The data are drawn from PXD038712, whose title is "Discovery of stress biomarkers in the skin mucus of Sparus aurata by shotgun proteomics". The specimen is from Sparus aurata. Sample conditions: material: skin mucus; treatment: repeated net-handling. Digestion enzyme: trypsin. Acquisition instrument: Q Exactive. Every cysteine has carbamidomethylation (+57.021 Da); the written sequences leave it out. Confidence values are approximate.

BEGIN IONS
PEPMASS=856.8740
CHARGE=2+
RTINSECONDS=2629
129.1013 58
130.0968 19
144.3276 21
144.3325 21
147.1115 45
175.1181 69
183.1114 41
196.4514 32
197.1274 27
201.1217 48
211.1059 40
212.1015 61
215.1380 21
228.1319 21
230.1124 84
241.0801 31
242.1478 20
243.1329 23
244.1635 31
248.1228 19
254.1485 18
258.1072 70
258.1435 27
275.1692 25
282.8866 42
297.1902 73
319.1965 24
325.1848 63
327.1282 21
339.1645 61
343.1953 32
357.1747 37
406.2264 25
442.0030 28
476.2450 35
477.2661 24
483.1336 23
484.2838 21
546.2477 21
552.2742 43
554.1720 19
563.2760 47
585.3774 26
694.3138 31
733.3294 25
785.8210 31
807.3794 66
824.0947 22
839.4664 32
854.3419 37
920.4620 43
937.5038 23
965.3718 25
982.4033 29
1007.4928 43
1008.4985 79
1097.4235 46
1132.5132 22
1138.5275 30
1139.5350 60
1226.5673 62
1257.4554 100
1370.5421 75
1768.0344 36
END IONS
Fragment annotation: 1257.46 y10, 230.11 b3, 1370.54 y11, 325.18 b4-H2O, 212.10 b3-H2O, 129.10 y1-H2O, 563.28 y5, 1097.42 y9, 147.11 y1, 854.34 y7, 476.25 y4, 343.20 b4, 694.31 y6, 982.40 y8, 258.14 y2-NH3, 275.17 y2, 965.37 y8-NH3, 546.25 y5-NH3
Peptide call: AGTILCDQCMSSNQK (prob. 99%)
Bonds covered: 11 of 14
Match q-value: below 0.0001
Species: Sparus aurata
Likely also present: EVQESMSISNEASTAK (2+, m/z 855.89): 319.20 y3, 357.17 b3, 406.23 y4, 477.27 y5, 807.38 y8, 920.46 y9, 1007.49 y10, 1138.53 y11